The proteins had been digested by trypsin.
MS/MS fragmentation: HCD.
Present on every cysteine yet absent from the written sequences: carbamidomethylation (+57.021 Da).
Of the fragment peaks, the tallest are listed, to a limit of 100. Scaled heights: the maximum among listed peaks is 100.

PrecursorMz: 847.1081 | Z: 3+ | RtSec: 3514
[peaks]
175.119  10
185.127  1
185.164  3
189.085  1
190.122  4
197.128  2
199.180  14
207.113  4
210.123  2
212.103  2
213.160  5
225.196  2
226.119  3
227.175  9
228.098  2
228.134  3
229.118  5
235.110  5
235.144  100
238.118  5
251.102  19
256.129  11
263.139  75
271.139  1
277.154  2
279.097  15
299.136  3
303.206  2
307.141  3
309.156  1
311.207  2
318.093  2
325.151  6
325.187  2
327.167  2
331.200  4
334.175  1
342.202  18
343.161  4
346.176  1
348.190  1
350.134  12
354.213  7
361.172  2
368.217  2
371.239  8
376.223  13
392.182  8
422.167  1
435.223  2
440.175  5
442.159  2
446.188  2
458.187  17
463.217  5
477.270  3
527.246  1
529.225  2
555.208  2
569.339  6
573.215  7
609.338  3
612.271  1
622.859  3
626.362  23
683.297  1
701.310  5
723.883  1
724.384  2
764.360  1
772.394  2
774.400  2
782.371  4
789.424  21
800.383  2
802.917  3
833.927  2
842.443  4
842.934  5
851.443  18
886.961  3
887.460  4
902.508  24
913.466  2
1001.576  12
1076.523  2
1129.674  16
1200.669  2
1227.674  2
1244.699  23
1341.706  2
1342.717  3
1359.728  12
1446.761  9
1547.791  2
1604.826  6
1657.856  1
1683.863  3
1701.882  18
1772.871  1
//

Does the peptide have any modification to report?
Yes, it is modified: deamidation on N12.

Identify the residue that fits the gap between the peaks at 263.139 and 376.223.
A residue mass of 113.084, that of leucine or isoleucine (L/I), matches the observed gap of 113.084.

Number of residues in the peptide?
Peptide length = 23 residues.

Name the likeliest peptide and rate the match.
YVLLDYAPGTSN[Deamidated]DKVLYGPTPVR
Est. probability: 0.99

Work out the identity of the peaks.
175.119 y(1), 371.239 y(3), 569.339 y(5), 626.362 y(6), 789.424 y(7), 902.508 y(8), 1001.576 y(9), 1129.674 y(10), 1244.699 y(11), 1359.728 y(12), 1446.761 y(13), 723.883 y(13)^2, 1547.791 y(14), 774.400 y(14)^2, 1604.826 y(15), 802.917 y(15)^2, 1701.882 y(16), 851.443 y(16)^2, 886.961 y(17)^2, 263.139 b(2), 376.223 b(3), 354.213 y(3)-17, 228.134 y(4)-17^2, 609.338 y(6)-17, 772.394 y(7)-17, 1227.674 y(11)-17, 1341.706 y(12)-18, 1683.863 y(16)-18, 842.443 y(16)-18^2, 842.934 y(16)-17^2, 1076.523 b(20)-17^2, 235.144 a(2), 185.164 int(VL-28), 189.085 int(TS), 197.128 int(PV), 199.180 int(LL-28), 213.160 int(VL), 226.119 int(APG), 227.175 int(LL), 229.118 int(LD), 238.118 int(PGT-18), 251.102 int(DY-28), 256.129 int(PGT), 277.154 int(LY), 279.097 int(DY), 318.093 int(SN[Deamidated]D), 327.167 int(APGT), 334.175 int(LYG), 342.202 int(LLD), 343.161 int(PGTS), 350.134 int(DYA), 392.182 int(LDY), 446.188 int(SN[Deamidated]DK), 458.187 int(PGTSN[Deamidated]), 463.217 int(LDYA), 573.215 int(PGTSN[Deamidated]D), 724.384 y(13)^2 13C, 887.460 y(17)^2 13C